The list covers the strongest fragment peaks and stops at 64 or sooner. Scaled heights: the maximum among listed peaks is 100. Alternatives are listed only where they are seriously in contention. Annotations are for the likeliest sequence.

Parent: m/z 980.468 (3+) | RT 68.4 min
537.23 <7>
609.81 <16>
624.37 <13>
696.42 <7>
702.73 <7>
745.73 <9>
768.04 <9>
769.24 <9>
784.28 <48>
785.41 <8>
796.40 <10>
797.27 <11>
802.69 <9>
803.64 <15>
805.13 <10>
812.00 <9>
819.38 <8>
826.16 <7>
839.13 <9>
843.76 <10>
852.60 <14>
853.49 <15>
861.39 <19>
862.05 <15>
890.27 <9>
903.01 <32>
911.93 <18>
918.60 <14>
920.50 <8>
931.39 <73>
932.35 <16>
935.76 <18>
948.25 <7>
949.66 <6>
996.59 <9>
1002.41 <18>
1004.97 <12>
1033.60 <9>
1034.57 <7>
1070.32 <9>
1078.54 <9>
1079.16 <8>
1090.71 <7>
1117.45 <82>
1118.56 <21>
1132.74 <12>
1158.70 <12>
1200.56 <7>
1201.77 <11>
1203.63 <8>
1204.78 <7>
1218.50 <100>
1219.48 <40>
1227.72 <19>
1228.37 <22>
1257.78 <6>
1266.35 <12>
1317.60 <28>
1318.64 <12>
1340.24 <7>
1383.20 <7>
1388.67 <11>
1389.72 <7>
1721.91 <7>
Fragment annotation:
y4: 537.23
y10++: 609.81
y5: 624.37
b13++: 702.73
y6: 784.28
y6 isotope: 785.41
y14++ or b15++: 812.00
b16-H2O++: 852.60
b16++: 861.39
b17-H2O++: 903.01
b17++: 911.93
y7: 931.39
y7 isotope: 932.35
y8: 1002.41
b19++: 1004.97
b9: 1033.60
b9 isotope: 1034.57
b20++: 1078.54
y9: 1117.45
y9 isotope: 1118.56
b21++: 1158.70
y10-H2O: 1200.56
b11: 1203.63
b11 isotope: 1204.78
y10: 1218.50
y10 isotope: 1219.48
b23++: 1266.35
y11: 1317.60
y11 isotope: 1318.64
b25++: 1383.20
y12: 1388.67
y12 isotope: 1389.72
b16: 1721.91
Top candidate: LTPHIDNLEVANSFAVTN(+0.98)AFC(+57.02)SQFSR (very high)
PTMs: deamidation on N18 and carbamidomethylation on C21
Calculated monoisotopic mass: 2938.3920 Da
Stretches of unproven order: L1-E9, V10-A11, N12-S13, F24-S25

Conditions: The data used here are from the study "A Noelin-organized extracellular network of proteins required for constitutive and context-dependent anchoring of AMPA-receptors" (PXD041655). Species in the dataset: Mus musculus and Rattus norvegicus. Enzymatic digestion was performed using trypsin. Ion dissociation was performed by CID. Fragment m/z values are accurate only to about 0.5.